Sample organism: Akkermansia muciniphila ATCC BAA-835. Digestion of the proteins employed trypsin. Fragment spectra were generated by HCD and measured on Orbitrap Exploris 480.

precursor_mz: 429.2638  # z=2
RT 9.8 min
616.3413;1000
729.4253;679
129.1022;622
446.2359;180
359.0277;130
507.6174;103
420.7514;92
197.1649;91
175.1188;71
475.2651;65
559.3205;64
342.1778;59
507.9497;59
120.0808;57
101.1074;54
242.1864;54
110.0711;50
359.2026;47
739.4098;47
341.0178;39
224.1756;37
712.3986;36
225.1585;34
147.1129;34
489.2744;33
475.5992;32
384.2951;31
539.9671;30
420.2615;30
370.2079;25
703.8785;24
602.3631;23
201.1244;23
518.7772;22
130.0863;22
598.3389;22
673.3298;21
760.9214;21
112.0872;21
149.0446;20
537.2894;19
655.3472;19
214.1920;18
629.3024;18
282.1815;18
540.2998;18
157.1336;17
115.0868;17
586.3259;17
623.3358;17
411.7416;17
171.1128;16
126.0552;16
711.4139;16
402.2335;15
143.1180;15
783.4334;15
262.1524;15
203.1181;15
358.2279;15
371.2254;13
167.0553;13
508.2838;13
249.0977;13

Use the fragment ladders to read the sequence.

Since the precursor at m/z 429.2638 has charge 2+, its neutral mass is 856.513 Da.

Reading from the C-terminal end, the y series starts at water plus a proton (19.018):
y1 175.1188: +156.1010 = R
y2 262.1524: +87.0336 = S
y3 359.2026: +97.0502 = P
y4 446.2359: +87.0333 = S
y5 559.3205: +113.0846 = L/I
y6 616.3413: +57.0208 = G
y7 729.4253: +113.0840 = L/I
Subtracting the last y ion from MH+: 128.10 = K

So the match is KLGISPSR, and its mass works out to 856.513 Da. The mass differences alone cannot distinguish L from I.

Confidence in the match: 0.99
Matched peaks: {"a1": 101.1074, "immonium R-NH3": 112.0872, "internal LG-CO": 143.1180, "internal LG": 171.1128, "y1": 175.1188, "internal IS": 201.1244, "a2": 214.1920, "b2-H2O": 224.1756, "b2-NH3": 225.1585, "b2": 242.1864, "y2": 262.1524, "b3-NH3": 282.1815, "y3-NH3": 342.1778, "y3": 359.2026, "precursor-H2O²⁺": 420.2615, "precursor-NH3²⁺": 420.7514, "y4": 446.2359, "y5": 559.3205, "y6": 616.3413, "y7-H2O": 711.4139, "y7-NH3": 712.3986, "y7": 729.4253}